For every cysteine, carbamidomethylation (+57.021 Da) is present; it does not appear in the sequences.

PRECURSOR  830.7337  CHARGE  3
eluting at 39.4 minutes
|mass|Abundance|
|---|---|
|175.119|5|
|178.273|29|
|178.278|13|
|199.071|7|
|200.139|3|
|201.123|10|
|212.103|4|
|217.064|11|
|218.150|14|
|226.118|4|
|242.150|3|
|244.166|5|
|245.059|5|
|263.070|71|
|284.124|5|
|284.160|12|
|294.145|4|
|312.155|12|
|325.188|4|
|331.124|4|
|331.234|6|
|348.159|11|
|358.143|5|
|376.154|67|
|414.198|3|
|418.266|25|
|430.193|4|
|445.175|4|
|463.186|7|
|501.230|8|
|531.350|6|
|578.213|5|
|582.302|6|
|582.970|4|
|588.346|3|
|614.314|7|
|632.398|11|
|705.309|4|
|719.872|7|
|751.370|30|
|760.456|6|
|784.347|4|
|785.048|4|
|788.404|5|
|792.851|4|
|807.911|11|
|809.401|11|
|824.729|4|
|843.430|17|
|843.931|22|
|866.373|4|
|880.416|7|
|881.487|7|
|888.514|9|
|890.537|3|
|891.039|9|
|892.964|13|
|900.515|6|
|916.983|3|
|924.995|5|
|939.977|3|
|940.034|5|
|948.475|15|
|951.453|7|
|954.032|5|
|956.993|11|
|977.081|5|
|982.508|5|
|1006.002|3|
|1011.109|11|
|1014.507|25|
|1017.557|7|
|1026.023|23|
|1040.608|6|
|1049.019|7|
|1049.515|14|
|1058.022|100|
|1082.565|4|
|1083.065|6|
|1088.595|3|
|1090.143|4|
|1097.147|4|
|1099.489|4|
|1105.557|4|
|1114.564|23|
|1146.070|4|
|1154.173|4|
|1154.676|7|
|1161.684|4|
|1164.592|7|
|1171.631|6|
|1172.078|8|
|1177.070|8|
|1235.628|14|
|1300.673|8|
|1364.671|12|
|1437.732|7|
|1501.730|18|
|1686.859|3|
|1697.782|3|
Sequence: M[+15.9949]DISDQVAIHEAM[+15.9949]EQQTISIAK, 99%
Mods: oxidation on M1 and oxidation on M13
Molecular formula: C103H172N28O39S2
Monoisotopic mass: 2489.1778 Da
Share of listed intensity explained: 72%
Species: Saccharomyces cerevisiae
Order taken from the database: A21-K22
Assigned peaks: 1058.02 -> y19^2+, 263.07 -> b2, 376.15 -> b3, 751.37 -> y13^2+, 418.27 -> y4, 1014.51 -> y18^2+, 1114.56 -> y20^2+, 1026.02 -> y19-CH4SO^2+, 843.93 -> y15^2+ isotope, 1501.73 -> y13, 843.43 -> y15^2+, 948.48 -> y17-NH3^2+, 1049.52 -> y19-NH3^2+, 218.15 -> y2, 1235.63 -> y11, 892.96 -> y16^2+, 312.16 -> b3-CH4SO, 1364.67 -> y12, 809.40 -> p-CH4SO^3+, 632.40 -> y6, 956.99 -> y17^2+, 807.91 -> y14^2+, 348.16 -> a3, 201.12 -> y2-NH3, 888.51 -> y8, 1172.08 -> y21^2+, 1300.67 -> y12-CH4SO, 1049.02 -> y19-H2O^2+, 199.07 -> b2-CH4SO, 463.19 -> b4, 1017.56 -> y9, 1437.73 -> y13-CH4SO, 1164.59 -> y10, 331.23 -> y3, 1171.63 -> y11-CH4SO, 760.46 -> y7, 1083.07 -> y20-CH4SO^2+ isotope, 531.35 -> y5, 245.06 -> b2-H2O, 578.21 -> b5, 982.51 -> y18-CH4SO^2+, 925.00 -> y17-CH4SO^2+, 358.14 -> b3-H2O, 824.73 -> p-H2O^3+, 430.19 -> SDQV internal, 1105.56 -> y20-H2O^2+, 1082.57 -> y20-CH4SO^2+, 331.12 -> SDQ internal, 445.18 -> b4-H2O, 1006.00 -> y18-NH3^2+, 200.14 -> y2-H2O, 414.20 -> DQVA internal

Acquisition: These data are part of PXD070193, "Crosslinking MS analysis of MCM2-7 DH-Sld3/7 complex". The sample was prepared from Saccharomyces cerevisiae. Conditions of this sample: run type: fraction series; material: purified MCM2-7 double hexamer-Sld3/Sld7 protein complex; treatment: BS3 crosslinking; dose: 5 mM BS3; extract: tryptic peptides, size exclusion enriched crosslinked peptides; fraction: SEC fraction 7. Proteins were cut into peptides with trypsin. Instrument of acquisition: Orbitrap Fusion Lumos.